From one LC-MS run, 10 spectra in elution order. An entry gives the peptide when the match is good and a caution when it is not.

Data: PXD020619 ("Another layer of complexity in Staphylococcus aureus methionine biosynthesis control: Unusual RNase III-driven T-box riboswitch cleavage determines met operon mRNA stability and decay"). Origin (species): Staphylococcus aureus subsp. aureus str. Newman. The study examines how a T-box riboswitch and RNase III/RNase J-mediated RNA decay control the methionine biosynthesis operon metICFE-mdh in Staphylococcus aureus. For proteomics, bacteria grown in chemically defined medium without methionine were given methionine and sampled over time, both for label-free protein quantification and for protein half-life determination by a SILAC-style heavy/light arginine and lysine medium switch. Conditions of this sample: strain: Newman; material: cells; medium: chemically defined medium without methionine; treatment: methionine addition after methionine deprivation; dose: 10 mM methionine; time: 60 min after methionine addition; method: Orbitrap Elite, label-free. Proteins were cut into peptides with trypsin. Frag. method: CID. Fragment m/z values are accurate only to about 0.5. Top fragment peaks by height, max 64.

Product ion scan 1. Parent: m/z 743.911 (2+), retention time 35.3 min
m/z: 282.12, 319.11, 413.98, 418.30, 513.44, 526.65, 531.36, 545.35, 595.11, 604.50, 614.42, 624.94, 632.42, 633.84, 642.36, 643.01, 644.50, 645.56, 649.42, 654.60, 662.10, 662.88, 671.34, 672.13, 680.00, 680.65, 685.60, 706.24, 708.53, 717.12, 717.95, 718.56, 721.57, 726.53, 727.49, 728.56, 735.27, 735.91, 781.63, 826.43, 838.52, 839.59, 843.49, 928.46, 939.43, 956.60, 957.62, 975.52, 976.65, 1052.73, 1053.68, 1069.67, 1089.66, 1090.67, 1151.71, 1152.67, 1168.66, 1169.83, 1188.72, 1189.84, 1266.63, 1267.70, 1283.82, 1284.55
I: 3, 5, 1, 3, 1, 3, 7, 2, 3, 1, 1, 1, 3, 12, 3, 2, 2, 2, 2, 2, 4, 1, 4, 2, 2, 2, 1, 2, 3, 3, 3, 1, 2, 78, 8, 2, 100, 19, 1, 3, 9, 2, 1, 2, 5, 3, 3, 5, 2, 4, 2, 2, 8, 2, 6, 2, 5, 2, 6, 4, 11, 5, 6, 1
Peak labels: 282.12 [b2-NH3] | 319.11 [y3] | 418.30 [y4] | 531.36 [y5] | 545.35 [y10^2] | 595.11 [y11^2] | 632.42 [b5-NH3] | 644.50 [y6] | 735.27 [precursor-H2O^2] | 826.43 [b7-NH3] | 838.52 [y8] | 839.59 [y8+i] | 843.49 [b7] | 939.43 [b8-NH3] | 956.60 [b8] | 975.52 [y9] | 976.65 [y9+i] | 1052.73 [b9-NH3] | 1053.68 [b9-NH3+i] | 1069.67 [b9] | 1089.66 [y10] | 1090.67 [y10+i] | 1151.71 [b10-NH3] | 1152.67 [b10-NH3+i] | 1168.66 [b10] | 1169.83 [b10+i] | 1188.72 [y11] | 1189.84 [y11+i] | 1266.63 [b11-NH3] | 1267.70 [b11-NH3+i]
Candidates, best first: {"[+57.0215]-QLVNHGHILVDGK": "uncertain, 45%"}

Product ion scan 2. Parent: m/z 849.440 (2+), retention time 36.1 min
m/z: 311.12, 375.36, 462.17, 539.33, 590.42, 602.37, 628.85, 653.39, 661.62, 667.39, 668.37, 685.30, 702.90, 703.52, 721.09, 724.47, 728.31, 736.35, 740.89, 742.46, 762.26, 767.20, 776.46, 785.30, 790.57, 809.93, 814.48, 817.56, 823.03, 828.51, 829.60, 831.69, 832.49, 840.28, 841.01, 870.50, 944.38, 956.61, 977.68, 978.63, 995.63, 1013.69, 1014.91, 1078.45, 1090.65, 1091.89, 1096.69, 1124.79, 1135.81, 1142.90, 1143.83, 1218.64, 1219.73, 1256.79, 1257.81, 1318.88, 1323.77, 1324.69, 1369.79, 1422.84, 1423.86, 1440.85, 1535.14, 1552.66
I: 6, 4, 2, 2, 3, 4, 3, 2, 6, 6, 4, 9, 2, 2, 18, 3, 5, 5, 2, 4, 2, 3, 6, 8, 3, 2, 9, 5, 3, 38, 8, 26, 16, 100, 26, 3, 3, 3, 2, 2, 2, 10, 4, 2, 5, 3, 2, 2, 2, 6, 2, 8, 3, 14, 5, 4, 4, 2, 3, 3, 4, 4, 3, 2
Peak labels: 375.36 [y3] | 539.33 [b5-NH3] | 602.37 [y5] | 667.39 [b6-H2O] | 685.30 [b6] | 721.09 [y13^2] | 724.47 [b7-H2O] | 742.46 [b7] | 785.30 [y14^2] | 828.51 [y7] | 829.60 [y7+i] | 840.28 [precursor-H2O^2] | 870.50 [b8] | 956.61 [y8] | 995.63 [y9-H2O] | 1013.69 [y9] | 1096.69 [b10] | 1256.79 [y11] | 1257.81 [y11+i] | 1323.77 [b12] | 1324.69 [b12+i] | 1369.79 [y12] | 1423.86 [y13-NH3] | 1440.85 [y13]
Candidates, best first: {"QQ[+0.9840]ALNEGKPENIVEK": "uncertain, 55%", "Q[+0.9840]QALNEGKPENIVEK": "uncertain, 40%"}
Same sequence; the site is what is uncertain.

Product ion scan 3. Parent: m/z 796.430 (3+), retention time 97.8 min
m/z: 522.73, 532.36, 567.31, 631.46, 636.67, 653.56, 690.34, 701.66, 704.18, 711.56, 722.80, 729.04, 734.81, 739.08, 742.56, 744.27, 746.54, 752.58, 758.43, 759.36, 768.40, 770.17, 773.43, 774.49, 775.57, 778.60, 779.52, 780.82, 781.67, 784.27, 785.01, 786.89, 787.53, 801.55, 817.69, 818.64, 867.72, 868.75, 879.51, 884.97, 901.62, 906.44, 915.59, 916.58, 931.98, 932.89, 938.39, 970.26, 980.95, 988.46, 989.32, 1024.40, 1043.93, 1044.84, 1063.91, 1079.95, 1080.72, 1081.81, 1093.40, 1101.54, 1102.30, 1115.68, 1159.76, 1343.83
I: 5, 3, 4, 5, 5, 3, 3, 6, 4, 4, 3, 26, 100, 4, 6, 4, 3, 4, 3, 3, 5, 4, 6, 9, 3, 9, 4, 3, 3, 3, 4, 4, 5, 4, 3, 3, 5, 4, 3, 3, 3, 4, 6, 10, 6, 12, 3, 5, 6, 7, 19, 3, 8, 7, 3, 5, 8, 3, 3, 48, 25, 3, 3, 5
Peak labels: 532.36 [y5] | 631.46 [y6] | 653.56 [b6] | 729.04 [y20-H2O^3] | 734.81 [y20^3] | 752.58 [b7] | 801.55 [y8] | 818.64 [y15^2] | 916.58 [y9] | 932.89 [y17^2] | 989.32 [y18^2] | 1101.54 [y20^2] | 1115.68 [b10] | 1159.76 [y11] | 1343.83 [b12]
Candidates, best first: {"GKPQIEVTFDIDKN[+0.9840]GIVNVTAK": "secure, 98%"}
Formula: C106H175N27O35
Explained intensity: 50%
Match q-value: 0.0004

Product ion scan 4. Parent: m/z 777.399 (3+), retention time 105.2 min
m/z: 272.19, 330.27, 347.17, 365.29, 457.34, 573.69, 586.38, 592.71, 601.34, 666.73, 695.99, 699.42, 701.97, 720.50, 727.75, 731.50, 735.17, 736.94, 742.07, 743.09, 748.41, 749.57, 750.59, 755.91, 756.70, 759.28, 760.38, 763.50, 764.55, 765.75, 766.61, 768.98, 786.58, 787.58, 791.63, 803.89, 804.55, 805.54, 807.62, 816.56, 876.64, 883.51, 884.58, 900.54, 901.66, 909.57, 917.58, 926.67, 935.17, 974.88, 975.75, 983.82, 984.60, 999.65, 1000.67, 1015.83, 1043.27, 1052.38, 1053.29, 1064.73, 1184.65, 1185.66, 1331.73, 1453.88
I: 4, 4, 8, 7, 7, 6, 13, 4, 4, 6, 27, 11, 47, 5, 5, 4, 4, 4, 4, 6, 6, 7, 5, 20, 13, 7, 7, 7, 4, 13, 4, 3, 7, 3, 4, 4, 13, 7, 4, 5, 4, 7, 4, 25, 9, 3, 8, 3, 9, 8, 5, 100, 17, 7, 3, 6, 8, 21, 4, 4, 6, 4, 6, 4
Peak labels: 272.19 [y2] | 365.29 [b3] | 457.34 [y3] | 586.38 [y4] | 695.99 [y17-H2O^3] | 699.42 [y5] | 701.97 [y17^3] | 786.58 [y6] | 787.58 [y6+i] | 816.56 [b14^2] | 883.51 [y7-NH3] | 900.54 [y7] | 901.66 [y7+i] | 909.57 [b8-NH3] | 935.17 [y15^2] | 983.82 [y16^2] | 999.65 [y8] | 1000.67 [y8+i] | 1052.38 [y17^2] | 1184.65 [b10] | 1185.66 [b10+i] | 1331.73 [b11]
Candidates, best first: {"NIHPTYSLEEFVNSLEK[+57.0215]PR": "probable, 85%"}
Formula: C104H160N28O33
Explained intensity: 56%
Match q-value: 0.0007

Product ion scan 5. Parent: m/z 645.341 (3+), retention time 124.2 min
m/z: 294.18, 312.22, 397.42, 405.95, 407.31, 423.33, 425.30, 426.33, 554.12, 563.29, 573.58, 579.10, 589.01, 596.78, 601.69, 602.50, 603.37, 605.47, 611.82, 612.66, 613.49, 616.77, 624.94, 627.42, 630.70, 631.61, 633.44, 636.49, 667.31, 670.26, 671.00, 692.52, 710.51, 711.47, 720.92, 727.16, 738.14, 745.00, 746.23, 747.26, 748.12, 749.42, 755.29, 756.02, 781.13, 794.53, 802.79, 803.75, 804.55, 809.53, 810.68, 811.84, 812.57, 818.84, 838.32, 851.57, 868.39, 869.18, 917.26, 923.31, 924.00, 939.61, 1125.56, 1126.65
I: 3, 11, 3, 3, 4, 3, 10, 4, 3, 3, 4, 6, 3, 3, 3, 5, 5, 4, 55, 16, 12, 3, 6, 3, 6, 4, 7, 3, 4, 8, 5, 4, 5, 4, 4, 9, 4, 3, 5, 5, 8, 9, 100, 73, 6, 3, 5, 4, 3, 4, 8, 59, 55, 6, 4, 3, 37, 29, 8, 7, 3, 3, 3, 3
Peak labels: none
Candidates, best first: no peptide assigned

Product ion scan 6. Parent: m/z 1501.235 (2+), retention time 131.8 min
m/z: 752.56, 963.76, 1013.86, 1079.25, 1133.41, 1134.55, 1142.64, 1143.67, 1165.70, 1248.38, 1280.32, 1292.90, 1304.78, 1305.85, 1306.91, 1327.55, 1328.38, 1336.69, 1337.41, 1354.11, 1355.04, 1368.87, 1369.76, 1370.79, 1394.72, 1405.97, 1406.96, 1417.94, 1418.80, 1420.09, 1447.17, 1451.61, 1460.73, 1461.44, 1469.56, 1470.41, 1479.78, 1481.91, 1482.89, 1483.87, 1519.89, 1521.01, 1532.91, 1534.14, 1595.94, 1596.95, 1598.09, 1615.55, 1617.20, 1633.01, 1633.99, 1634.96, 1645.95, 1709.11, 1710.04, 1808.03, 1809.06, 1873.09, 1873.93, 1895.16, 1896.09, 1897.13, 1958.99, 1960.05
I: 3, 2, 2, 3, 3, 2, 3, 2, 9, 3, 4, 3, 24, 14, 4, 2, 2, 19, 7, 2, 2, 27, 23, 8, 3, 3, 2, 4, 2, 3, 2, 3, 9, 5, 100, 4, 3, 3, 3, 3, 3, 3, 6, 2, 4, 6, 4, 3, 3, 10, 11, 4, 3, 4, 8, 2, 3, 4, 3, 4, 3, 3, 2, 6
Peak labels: 752.56 [y6] | 1142.64 [y9] | 1143.67 [y9+i] | 1165.70 [y19^2] | 1280.32 [y22^2] | 1292.90 [b12] | 1336.69 [y23^2] | 1368.87 [y11] | 1369.76 [y11+i] | 1405.97 [b13] | 1406.96 [b13+i] | 1481.91 [y12] | 1482.89 [y12+i] | 1596.95 [y13] | 1598.09 [y13+i] | 1710.04 [y14] | 1873.09 [y15] | 1873.93 [y15+i] | 1960.05 [y16]
Candidates, best first: {"TLDIGGDKELSYLN[+0.9840]LPEEM[+15.9949]NPFLGYR": "uncertain, 50%", "TLDIGGDKELSYLNLPEEM[+15.9949]N[+0.9840]PFLGYR": "outside chance, 35%"}

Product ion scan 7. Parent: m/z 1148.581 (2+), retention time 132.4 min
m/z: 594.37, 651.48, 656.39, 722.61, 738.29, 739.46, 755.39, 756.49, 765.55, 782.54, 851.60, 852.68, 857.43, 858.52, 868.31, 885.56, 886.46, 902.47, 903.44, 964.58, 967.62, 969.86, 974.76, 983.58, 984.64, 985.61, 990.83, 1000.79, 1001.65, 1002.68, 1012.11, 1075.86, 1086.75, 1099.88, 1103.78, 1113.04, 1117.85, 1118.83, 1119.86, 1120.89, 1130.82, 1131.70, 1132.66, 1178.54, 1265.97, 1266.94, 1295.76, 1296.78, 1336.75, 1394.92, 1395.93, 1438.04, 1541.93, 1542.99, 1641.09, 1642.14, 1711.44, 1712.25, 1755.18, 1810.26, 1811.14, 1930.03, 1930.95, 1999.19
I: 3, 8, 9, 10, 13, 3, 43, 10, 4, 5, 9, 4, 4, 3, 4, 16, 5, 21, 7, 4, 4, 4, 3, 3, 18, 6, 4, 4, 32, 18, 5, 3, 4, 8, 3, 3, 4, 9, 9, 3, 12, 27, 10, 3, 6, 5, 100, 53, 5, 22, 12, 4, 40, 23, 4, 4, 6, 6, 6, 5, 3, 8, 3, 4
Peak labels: 594.37 [y5] | 651.48 [y6] | 656.39 [b6] | 722.61 [y7] | 738.29 [b7-NH3] | 739.46 [b7-NH3+i] | 755.39 [b7] | 756.49 [b7+i] | 851.60 [y8] | 852.68 [y8+i] | 885.56 [b8-NH3] | 886.46 [b8-NH3+i] | 902.47 [b8] | 903.44 [b8+i] | 964.58 [y9] | 983.58 [b9-H2O] | 984.64 [b9-NH3] | 985.61 [b9-NH3+i] | 1001.65 [b9] | 1002.68 [b9+i] | 1130.82 [b10-H2O or y11-H2O] | 1131.70 [b10-NH3 or y11-NH3] | 1295.76 [y12] | 1296.78 [y12+i] | 1394.92 [y13] | 1395.93 [y13+i] | 1541.93 [y14] | 1542.99 [y14+i] | 1641.09 [y15] | 1642.14 [y15+i] | 1755.18 [y16] | 1930.03 [b18] | 1930.95 [b18+i]
Candidates, best first: {"[+57.0215]-LQGDANVFVFPSLEAGNIGYK": "uncertain, 60%", "[+57.0215]-IQGDANVFVFPSLEAGNIGYK": "outside chance, 10%"}
The sequence fits with Ile and with Leu.

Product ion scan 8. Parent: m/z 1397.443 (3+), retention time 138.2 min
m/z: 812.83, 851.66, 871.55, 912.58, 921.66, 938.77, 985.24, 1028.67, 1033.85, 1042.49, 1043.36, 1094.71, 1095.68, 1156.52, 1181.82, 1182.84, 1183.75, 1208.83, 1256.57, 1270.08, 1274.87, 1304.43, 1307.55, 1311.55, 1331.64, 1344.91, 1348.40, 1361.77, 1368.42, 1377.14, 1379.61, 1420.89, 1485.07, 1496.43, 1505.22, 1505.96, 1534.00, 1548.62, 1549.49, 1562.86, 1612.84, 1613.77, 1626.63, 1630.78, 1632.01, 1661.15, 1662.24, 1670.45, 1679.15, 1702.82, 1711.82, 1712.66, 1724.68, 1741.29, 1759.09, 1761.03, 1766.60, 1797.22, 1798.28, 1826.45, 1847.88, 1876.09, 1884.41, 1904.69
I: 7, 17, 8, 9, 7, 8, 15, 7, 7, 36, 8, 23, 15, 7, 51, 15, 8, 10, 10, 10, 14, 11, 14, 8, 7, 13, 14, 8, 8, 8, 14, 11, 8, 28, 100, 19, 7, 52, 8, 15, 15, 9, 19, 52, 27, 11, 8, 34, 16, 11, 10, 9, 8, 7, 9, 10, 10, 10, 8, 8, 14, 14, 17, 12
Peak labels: 851.66 [y7] | 921.66 [b10-NH3] | 938.77 [b10] | 985.24 [y17^2] | 1042.49 [y28^3] | 1094.71 [y9] | 1095.68 [y9+i] | 1181.82 [b12] | 1182.84 [b12+i] | 1304.43 [y23-H2O^2] | 1331.64 [y37^3] | 1420.89 [y12] | 1496.43 [y27-H2O^2] | 1505.22 [y27^2] | 1534.00 [y13] | 1548.62 [b30^2] | 1562.86 [y28^2] | 1612.84 [b31^2 or y14-H2O] | 1630.78 [y14] | 1670.45 [b32^2] | 1679.15 [b17] | 1759.09 [y15] | 1904.69 [y35^2]
Candidates, best first: {"VVAILTGNGLKDPDTAISLLDN[+0.9840]PIKPLPNDKDSIIDYIK": "favoured, 80%"}

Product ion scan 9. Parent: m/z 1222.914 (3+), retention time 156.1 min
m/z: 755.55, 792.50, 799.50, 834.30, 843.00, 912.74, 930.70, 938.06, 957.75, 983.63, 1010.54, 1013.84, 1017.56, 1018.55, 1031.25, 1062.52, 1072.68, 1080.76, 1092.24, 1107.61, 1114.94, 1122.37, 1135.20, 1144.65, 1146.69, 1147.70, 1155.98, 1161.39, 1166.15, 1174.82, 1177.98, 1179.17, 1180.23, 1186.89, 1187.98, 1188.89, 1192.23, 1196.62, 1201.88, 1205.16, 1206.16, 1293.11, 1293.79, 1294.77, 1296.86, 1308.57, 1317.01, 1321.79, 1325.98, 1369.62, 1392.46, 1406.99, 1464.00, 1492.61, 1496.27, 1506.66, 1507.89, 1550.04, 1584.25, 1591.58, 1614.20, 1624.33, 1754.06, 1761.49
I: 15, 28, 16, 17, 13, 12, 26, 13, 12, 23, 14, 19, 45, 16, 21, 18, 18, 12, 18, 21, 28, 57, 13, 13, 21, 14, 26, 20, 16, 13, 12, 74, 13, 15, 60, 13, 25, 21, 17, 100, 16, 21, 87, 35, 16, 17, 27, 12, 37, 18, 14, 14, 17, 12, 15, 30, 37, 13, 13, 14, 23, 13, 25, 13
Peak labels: 799.50 [y6] | 834.30 [b16-H2O^2] | 843.00 [b16^2] | 912.74 [b8] | 930.70 [y7] | 957.75 [b18^2] | 983.63 [b9] | 1017.56 [y8] | 1018.55 [y8+i] | 1031.25 [b19^2] | 1080.76 [b20^2] | 1092.24 [y18^2] | 1122.37 [b21-H2O^2] | 1146.69 [y9] | 1147.70 [y9+i] | 1155.98 [b11] | 1187.98 [b22^2] | 1293.79 [y10] | 1294.77 [y10+i] | 1317.01 [b24-H2O^2] | 1325.98 [b24^2] | 1369.62 [b25^2 or y24-H2O^2] | 1406.99 [y11] | 1492.61 [b27^2] | 1506.66 [y27^2] | 1507.89 [y12] | 1614.20 [b29^2] | 1754.06 [y14]
Candidates, best first: {"[+57.0215]-IKNENANAATALTDVTTQFVTIFESMDNEYMK": "outside chance, 25%", "IK[+57.0215]NENANAATALTDVTTQFVTIFESMDNEYMK": "outside chance, 15%", "IKNE[+57.0215]NANAATALTDVTTQFVTIFESMDNEYMK": "outside chance, 5%"}
Same sequence; the site is what is uncertain.

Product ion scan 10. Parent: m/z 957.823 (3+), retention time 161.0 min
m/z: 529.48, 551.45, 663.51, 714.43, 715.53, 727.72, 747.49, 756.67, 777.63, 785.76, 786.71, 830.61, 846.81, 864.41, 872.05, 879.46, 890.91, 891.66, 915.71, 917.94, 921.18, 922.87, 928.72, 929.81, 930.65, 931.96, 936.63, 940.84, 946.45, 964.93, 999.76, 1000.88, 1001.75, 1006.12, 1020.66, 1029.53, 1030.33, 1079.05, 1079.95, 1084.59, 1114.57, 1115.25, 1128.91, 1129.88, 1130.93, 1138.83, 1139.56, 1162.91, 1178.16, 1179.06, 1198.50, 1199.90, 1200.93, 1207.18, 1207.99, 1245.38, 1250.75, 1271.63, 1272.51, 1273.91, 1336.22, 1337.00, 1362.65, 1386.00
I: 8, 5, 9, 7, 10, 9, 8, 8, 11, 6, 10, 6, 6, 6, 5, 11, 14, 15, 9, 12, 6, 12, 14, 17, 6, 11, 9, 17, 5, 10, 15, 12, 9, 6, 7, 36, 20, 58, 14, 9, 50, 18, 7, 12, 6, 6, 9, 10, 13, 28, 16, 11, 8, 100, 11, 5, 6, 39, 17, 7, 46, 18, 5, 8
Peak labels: 663.51 [y13^2] | 714.43 [y7] | 777.63 [y15^2] | 891.66 [y17^2] | 964.93 [y18^2] | 1006.12 [b19-H2O^2] | 1020.66 [y19-H2O^2] | 1029.53 [y19^2] | 1079.05 [y20^2] | 1114.57 [y21^2] | 1115.25 [b21^2] | 1179.06 [y22^2] | 1207.18 [y23^2] | 1250.75 [y12-H2O] | 1271.63 [y24^2] | 1336.22 [y25^2]
Candidates, best first: {"SLEEGQAVEFEVVEGDRGPQ[+0.9840]AANVVKL": "favoured, 75%", "SLEEGQAVEFEVVEGDRGPQAAN[+0.9840]VVKL": "outside chance, 15%"}
Same sequence; the site is what is uncertain.